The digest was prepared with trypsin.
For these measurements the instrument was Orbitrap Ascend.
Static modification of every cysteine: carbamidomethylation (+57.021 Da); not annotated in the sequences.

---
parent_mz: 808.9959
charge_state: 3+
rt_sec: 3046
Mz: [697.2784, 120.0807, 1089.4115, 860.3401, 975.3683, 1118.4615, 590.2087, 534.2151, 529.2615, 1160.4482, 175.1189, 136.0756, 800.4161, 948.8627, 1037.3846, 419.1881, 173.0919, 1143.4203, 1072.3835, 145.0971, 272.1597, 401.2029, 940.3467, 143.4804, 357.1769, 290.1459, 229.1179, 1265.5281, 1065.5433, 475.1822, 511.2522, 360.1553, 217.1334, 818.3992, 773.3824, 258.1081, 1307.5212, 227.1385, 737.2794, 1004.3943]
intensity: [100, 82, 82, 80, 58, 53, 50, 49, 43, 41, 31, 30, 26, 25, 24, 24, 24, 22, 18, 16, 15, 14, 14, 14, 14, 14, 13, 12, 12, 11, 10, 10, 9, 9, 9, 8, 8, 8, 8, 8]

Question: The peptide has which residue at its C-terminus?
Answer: R, arginine.

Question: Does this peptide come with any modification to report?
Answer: Negative.

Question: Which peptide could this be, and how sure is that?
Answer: TAVEQPFDDDFANDYYDEDR
Assignment confidence: 99%

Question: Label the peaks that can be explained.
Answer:
120.0807,Imm-F
136.0756,Imm-Y
145.0971,a2
173.0919,b2
175.1189,y1
229.1179,internal VE
258.1081,internal EQ
272.1597,b3
290.1459,y2
357.1769,internal VEQ
360.1553,internal PFD
401.2029,b4
419.1881,y3
475.1822,internal PFDD
511.2522,b5-H2O
529.2615,b5
534.2151,y4
590.2087,internal PFDDD
697.2784,y5
737.2794,internal PFDDDF
773.3824,b7
860.3401,y6
940.3467,y15-NH3^2
948.8627,y15^2
975.3683,y7
1072.3835,y8-NH3
1089.4115,y8
1118.4615,b10
1143.4203,y9-NH3
1160.4482,y9
1265.5281,b11
1307.5212,y10

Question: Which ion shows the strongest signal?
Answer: Peak at m/z 697.2784, assigned y5: the last 5 residues (YDEDR), charge 1+.